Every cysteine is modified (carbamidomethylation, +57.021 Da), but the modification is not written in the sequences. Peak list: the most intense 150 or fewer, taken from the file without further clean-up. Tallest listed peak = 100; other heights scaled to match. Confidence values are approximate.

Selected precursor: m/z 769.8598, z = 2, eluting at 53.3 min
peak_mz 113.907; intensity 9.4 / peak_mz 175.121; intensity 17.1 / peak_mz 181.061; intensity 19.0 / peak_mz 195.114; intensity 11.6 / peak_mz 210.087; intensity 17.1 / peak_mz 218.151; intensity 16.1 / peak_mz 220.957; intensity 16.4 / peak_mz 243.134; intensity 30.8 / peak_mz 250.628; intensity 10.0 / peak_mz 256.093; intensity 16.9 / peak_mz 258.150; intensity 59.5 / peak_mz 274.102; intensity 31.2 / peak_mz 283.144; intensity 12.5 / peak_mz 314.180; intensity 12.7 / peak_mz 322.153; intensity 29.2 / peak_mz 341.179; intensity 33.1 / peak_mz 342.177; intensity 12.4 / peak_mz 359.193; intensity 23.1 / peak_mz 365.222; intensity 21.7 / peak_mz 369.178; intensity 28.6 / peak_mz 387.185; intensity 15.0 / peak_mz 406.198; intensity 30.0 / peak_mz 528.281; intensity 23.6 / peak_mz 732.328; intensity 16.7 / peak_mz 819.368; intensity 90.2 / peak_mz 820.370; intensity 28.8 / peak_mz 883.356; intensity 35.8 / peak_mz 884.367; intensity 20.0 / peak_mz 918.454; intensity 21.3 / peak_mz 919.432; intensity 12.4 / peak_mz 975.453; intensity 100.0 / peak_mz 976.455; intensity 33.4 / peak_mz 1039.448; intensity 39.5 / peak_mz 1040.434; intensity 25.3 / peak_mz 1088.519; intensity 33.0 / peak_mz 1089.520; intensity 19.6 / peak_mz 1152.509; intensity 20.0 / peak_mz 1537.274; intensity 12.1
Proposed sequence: ESGLLGVSANSSDM(ox)R (confidence 90%)
Elemental formula: C60H103N19O26S
Calculated mass: 1537.7042 Da
Error: +0.5 ppm
Explained intensity: 25%
Cleavages seen: 6 of 14
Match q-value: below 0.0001
Measured neutral mass: 1537.705 Da
Residues the ladder does not order: E1-G3, G6-V7, S8-D13
Peak identities: y1 (175.121), b3-H2O (256.093), b3 (274.102), y2 (322.153), a4 (359.193), b4-H2O (369.178), b4 (387.185), y7-CH4SO (732.328), y8 (883.356), y10 (1039.448)

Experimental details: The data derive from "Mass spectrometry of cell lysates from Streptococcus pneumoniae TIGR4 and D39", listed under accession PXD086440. Organisms in this study: Streptococcus pneumoniae TIGR4 and Streptococcus pneumoniae D39. Protease: trypsin. Analysis was carried out on Q Exactive HF.